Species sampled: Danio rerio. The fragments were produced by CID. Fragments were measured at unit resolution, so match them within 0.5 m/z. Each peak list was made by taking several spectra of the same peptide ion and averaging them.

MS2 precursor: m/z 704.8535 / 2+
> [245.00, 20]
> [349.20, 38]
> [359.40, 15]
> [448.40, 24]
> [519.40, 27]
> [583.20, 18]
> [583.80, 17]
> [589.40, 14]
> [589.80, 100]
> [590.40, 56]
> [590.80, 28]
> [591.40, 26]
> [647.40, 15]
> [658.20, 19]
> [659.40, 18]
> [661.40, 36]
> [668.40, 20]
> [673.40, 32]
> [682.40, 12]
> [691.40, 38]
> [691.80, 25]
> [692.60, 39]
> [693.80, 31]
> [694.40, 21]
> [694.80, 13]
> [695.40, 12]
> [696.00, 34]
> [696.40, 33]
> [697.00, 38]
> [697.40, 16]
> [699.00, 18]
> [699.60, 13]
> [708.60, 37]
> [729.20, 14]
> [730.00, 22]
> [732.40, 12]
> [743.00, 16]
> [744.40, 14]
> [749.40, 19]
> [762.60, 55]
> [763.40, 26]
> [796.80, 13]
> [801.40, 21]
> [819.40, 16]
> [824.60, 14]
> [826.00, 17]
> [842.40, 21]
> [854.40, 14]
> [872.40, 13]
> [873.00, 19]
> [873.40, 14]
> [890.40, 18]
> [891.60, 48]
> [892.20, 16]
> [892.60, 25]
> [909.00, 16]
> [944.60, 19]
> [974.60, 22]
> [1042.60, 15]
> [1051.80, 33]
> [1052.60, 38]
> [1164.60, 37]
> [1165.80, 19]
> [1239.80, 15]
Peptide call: MLLC(+57.02)EATAAVMAK
ID confidence: firm
Modifications: carbamidomethylation on C4 | Bond coverage: 9 of 12
Fragment ions: 349.20 [y3+], 448.40 [y4+], 519.40 [y5+], 590.40 [y6+], 691.40 [y7+], 762.60 [y8+], 891.60 [y9+], 1051.80 [y10+], 1164.60 [y11+], 583.20 [y11++], 647.40 [b5+], 819.40 [b7+], 890.40 [b8+], 801.40 [b7-H2O+], 872.40 [b8-H2O+], 1042.60 [b10-H2O+], 696.00 [parent-H2O++], 763.40 [y8+ iso1]